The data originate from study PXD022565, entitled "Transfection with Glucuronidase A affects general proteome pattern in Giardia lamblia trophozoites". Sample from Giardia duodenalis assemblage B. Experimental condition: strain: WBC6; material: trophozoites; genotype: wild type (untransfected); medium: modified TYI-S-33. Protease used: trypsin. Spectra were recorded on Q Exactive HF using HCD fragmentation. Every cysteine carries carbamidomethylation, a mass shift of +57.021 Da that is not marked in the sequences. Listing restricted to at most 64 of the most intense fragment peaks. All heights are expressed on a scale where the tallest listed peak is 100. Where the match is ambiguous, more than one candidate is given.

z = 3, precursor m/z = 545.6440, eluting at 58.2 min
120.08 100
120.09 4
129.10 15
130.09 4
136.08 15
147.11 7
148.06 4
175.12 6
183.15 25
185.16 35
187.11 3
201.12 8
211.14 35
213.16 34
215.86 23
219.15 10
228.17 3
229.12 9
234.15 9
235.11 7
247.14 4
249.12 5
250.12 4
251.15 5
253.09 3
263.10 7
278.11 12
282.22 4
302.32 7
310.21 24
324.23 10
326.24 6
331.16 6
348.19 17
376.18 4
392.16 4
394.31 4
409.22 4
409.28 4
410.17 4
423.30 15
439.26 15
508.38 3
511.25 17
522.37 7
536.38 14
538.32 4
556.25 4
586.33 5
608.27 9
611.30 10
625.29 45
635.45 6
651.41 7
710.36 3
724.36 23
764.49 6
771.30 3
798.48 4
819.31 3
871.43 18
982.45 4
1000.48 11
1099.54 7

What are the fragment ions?
147.11 -> y1, 234.15 -> y2, 348.19 -> y3, 511.25 -> y4, 625.29 -> y5, 724.36 -> y6, 871.43 -> y7, 1000.48 -> y8, 1099.54 -> y9, 213.16 -> b2, 326.24 -> b3, 423.30 -> b4, 536.38 -> b5, 635.45 -> b6, 764.49 -> b7, 129.10 -> y1-H2O, 130.09 -> y1-NH3, 331.16 -> y3-NH3, 608.27 -> y5-NH3, 982.45 -> y8-H2O, 185.16 -> a2, 183.15 -> internal-LP-CO, 201.12 -> internal-VE-CO, 211.14 -> internal-LP, 219.15 -> internal-FV-CO, 229.12 -> internal-VE, 247.14 -> internal-FV, 250.12 -> internal-NY-CO, 278.11 -> internal-NY, 310.21 -> internal-PLV, 324.23 -> internal-LLP, 376.18 -> internal-VEF, 439.26 -> internal-PLVE, 586.33 -> internal-PLVEF, 120.08 -> immonium F, 136.08 -> immonium Y

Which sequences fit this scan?
VLLPLVEFVNYNSK
Probability: 99%

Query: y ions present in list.
y1, y2, y3, y4, y5, y6, y7, y8 and y9.

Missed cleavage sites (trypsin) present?
It has none.